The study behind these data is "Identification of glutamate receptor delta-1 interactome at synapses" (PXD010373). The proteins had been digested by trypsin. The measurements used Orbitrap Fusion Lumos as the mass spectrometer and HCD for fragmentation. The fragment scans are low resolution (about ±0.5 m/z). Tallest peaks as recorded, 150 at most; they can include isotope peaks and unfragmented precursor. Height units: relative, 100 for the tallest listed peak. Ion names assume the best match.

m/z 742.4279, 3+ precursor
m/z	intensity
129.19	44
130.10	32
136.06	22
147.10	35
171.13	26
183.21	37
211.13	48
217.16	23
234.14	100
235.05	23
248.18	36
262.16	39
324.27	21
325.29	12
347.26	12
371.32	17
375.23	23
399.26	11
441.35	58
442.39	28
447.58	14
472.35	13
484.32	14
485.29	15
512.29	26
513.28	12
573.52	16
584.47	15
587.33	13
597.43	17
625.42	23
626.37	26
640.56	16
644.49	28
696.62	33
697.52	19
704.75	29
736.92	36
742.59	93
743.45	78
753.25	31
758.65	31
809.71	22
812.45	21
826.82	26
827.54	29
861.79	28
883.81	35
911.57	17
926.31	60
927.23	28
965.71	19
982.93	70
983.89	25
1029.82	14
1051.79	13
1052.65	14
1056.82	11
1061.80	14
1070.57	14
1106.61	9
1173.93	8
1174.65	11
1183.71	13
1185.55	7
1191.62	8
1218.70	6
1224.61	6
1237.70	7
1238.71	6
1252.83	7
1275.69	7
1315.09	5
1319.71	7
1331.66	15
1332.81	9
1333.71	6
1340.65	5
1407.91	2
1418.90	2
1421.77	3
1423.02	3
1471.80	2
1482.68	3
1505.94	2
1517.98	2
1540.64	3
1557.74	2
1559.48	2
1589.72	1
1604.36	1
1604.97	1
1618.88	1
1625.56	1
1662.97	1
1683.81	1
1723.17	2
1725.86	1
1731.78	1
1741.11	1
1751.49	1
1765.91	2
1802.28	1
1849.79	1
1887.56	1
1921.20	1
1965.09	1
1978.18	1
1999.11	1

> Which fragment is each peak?
147.10 y1, 248.18 y2, 347.26 y3, 573.52 y5, 644.49 y6, 512.29 y10^2, 1224.61 y12, 861.79 y16^2, 926.31 y17^2, 982.93 y18^2, 704.75 y19^3, 262.16 b2, 375.23 b3, 1331.66 b12, 826.82 b15^2, 1765.91 b16, 883.81 b16^2, 1978.18 b18, 129.19 y1-H2O, 626.37 y6-H2O, 1106.61 y11-NH3, 1185.55 b10-H2O, 234.14 a2, 1332.81 b12 isotope

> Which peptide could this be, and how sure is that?
  NFIELVRETTAGHLALLVTK [99%]

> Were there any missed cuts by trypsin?
1, namely after R7.